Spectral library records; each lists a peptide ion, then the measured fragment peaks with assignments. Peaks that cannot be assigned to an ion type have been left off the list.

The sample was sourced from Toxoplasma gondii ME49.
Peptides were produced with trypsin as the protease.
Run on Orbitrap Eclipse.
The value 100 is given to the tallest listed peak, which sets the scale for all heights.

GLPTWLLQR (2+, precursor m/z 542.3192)
84.044 8 Imm-Q-NH3
86.096 58 Imm-L/I
143.118 37 a2
158.092 5 y1-NH3
159.091 13 Imm-W
171.113 33 b2
175.119 13 y1
181.097 8 PT-H2O internal
199.107 30 PT internal
286.152 5 y2-NH3
303.177 6 y2
358.217 5 y5²⁺
367.177 7 PTW-H2O internal
385.187 5 PTW internal
416.262 25 y3
448.263 6 y7-H2O²⁺
457.267 81 y7²⁺
498.270 4 LPTW internal
529.346 32 y4
715.425 100 y5
816.471 73 y6
895.519 5 y7-H2O
896.502 4 y7-NH3
913.523 64 y7
How sure: firm, 99%

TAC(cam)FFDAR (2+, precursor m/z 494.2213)
120.081 22 Imm-F
133.043 53 Imm-C(cam)
145.097 87 a2
173.092 28 b2
175.118 26 y1
246.156 100 y2
280.111 24 C(cam)F-CO internal
308.109 10 C(cam)F internal
333.125 8 b3
361.183 11 y3
408.178 6 y6²⁺
508.252 41 y4
655.320 66 y5
815.352 99 y6
886.386 15 y7
How sure: firm, 99%

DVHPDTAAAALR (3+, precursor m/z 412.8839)
86.096 84 Imm-L/I
110.071 54 Imm-H
158.092 24 y1-NH3
175.119 100 y1
271.178 26 y2-NH3
288.204 38 y2
334.152 15 b3-H2O
342.214 13 y3-NH3
350.148 23 HPD internal
352.162 64 b3
359.241 83 y3
430.279 88 y4
501.316 75 y5
555.326 11 y6-NH3
564.242 18 b5
572.349 15 y6
637.296 39 a6
647.282 35 b6-H2O
665.290 95 b6
718.317 15 b7-H2O
736.328 30 b7
807.363 14 b8
How sure: firm, 99%

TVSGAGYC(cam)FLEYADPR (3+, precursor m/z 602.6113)
102.055 2 Imm-E
120.080 21 Imm-F
133.042 5 Imm-C(cam)
136.075 15 Imm-Y
173.128 24 a2
175.119 7 y1
201.123 8 b2
216.097 1 SGA internal
233.165 4 FL-CO internal
243.134 2 LE internal
255.145 2 y2-NH3
261.160 2 FL internal
272.172 100 y2
308.107 2 C(cam)F internal
387.203 2 y3
398.204 2 b5-H2O
455.226 3 b6-H2O
458.236 4 y4
618.292 4 b7-H2O
621.301 12 y5
750.344 18 y6
778.324 4 b8-H2O
796.335 3 b8
863.425 8 y7
925.381 3 b9-H2O
943.406 3 b9
1010.494 6 y8
1170.522 3 y9
How sure: firm, 99%

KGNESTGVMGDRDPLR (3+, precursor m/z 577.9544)
175.119 30 y1
186.125 5 b2
213.086 4 DP internal
328.697 12 y5²⁺
385.257 85 y3
480.241 6 y8²⁺
571.952 4 parent-H2O³⁺
572.281 25 parent-NH3³⁺
608.808 9 y11²⁺
652.324 24 y12²⁺
665.292 6 b13-H2O²⁺
665.793 8 b13-NH3²⁺
674.304 35 b7
707.839 6 y13-H2O²⁺
716.855 11 y13²⁺
765.367 9 y14-NH3²⁺
773.384 7 b8
773.867 19 y14²⁺
793.865 7 y15-NH3²⁺
802.381 100 y15²⁺
811.404 8 y7-NH3
942.446 10 y8-NH3
How sure: firm, 99%